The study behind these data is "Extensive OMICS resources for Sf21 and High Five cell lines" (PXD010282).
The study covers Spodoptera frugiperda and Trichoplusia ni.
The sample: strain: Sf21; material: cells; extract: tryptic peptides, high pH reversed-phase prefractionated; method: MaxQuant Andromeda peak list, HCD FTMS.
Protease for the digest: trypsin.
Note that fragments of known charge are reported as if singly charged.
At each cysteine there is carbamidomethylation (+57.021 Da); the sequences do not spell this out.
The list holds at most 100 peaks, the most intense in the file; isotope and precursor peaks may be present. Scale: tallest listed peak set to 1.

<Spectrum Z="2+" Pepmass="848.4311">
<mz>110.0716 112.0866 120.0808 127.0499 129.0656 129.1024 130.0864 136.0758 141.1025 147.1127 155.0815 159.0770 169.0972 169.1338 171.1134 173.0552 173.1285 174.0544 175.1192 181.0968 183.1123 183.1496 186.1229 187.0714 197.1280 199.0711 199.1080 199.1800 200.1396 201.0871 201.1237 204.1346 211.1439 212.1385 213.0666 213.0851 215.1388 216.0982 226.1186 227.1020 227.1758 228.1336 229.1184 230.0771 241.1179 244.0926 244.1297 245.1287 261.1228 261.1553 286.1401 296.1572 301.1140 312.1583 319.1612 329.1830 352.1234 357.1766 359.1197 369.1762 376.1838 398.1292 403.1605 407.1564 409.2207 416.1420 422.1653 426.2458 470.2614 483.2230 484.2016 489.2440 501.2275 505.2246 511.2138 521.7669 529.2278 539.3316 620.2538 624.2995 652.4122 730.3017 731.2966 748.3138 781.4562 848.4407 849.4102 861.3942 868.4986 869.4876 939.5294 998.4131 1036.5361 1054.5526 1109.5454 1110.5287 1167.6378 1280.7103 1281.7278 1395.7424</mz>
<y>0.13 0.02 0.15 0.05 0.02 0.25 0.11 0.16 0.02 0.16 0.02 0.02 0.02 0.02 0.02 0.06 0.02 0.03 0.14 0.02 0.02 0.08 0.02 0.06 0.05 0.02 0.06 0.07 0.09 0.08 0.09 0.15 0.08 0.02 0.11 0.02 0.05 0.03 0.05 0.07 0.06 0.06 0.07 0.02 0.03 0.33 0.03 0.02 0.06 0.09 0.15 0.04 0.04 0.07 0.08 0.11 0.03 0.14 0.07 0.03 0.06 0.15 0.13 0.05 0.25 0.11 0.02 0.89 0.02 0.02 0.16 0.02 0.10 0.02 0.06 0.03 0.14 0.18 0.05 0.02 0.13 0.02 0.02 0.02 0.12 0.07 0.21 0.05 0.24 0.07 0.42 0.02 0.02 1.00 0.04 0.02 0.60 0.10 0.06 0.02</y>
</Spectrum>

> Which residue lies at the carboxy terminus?
The residue is arginine (R).

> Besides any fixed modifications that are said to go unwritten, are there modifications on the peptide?
Modifications to report: none.

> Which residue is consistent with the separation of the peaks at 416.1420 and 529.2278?
Here the gap is 113.0858, a match for leucine or isoleucine (L/I) with its residue mass of 113.0841.

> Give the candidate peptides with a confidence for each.
GDAGDLLDASEIIPGPR [secure, 99%]

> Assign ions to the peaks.
1054.55: y10; 426.25: y4; 1167.64: y11; 939.53: y9; 244.09: b3; 409.22: y4-NH3; 868.50: y8; 539.33: y5; 398.13: b5-H2O; 286.14: int(GDL); 175.12: y1; 529.23: b6; 357.18: int(AGDL); 652.41: y6; 781.46: y7; 416.14: b5; 501.23: a6; 1280.71: y12; 201.12: int(DL-CO); 183.15: int(IP-CO); 211.14: int(IP); 359.12: int(DAGD); 229.12: int(DL); 199.18: int(LL-CO); 187.07: int(DA); 511.21: b6-H2O; 173.06: b2; 227.18: int(LL); 301.11: b4; 216.10: a3; 129.07: int(AG); 624.30: b7-H2O; 1395.74: y13; 155.08: int(PG); 159.08: int(AS); 112.09: imm R-NH3; 1036.54: y10-H2O; 470.26: y9 2+

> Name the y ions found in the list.
y1, y4, y5, y6, y7, y8, y9, y10, y11, y12 and y13.

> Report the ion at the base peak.
The peak at m/z 1054.5526 is the ion y10, which here means the last 10 residues (DASEIIPGPR), charge 1+.